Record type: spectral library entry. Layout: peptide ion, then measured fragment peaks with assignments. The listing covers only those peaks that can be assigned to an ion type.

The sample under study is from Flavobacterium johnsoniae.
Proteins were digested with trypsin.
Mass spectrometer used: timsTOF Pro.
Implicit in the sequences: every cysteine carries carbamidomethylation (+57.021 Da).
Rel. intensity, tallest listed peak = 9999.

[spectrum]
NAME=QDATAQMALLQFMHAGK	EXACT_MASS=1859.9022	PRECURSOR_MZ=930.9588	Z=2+
#Product m/z;rel. int.;annotation
297.121;2478;b3-H2O
301.150;1453;int. TAQ
315.129;2363;b3
399.150;1396;b4-NH3
412.228;8259;y4
470.189;2989;b5-NH3
487.214;2792;b5
543.269;4870;y5
597.268;1509;b6-H2O
598.248;8545;b6-NH3
615.285;2735;b6
679.343;1538;y12-NH3^2
690.347;2678;y6
723.363;4101;y13^2
728.307;2079;b7-H2O
773.895;2165;y14^2
784.881;2022;b14-H2O^2
818.410;3901;y7
820.881;1936;b15-NH3^2
1044.564;2478;y9
1115.601;5324;y10
1246.648;5470;y11
1374.701;3104;y12
1617.835;9999;y15
Conf.: confident, 99%